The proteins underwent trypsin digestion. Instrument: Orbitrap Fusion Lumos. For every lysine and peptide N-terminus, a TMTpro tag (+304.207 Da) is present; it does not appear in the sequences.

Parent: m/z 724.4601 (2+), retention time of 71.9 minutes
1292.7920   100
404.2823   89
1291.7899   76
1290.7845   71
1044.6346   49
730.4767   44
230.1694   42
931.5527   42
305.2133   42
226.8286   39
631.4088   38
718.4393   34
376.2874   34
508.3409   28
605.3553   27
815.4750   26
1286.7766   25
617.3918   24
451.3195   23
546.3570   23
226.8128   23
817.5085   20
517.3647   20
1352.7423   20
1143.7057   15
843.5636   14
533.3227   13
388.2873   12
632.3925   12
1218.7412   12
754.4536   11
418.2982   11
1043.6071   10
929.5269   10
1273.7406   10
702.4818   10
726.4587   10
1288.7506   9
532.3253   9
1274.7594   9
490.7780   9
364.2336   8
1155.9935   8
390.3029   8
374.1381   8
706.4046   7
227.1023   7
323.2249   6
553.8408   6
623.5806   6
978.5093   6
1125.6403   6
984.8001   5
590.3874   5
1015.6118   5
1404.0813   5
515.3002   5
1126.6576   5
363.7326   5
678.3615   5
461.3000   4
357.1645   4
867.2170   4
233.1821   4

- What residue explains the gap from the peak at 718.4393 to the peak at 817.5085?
  Spacing 99.0692 -> valine (V), residue mass 99.0684.

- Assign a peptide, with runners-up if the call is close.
  VINVIN[Ammonia-loss]GK (90%)

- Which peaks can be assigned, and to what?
  y1	451.3195
y2	508.3409
y3	605.3553
y4	718.4393
y5	817.5085
y6	931.5527
y7	1044.6346
b1	404.2823
b2	517.3647
b3	631.4088
b4	730.4767
b5	843.5636
a1	376.2874
a4	702.4818
cleaved tag	305.2133

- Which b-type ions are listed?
  b1, b2, b3, b4 and b5.

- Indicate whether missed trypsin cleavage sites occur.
  The peptide contains none.

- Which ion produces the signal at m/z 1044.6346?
  m/z 1044.6346: y7, the last 7 residues (INVINGK), charge 1+.

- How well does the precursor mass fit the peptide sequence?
  The mass error is +0.1 ppm, as the calculated m/z is 724.4600.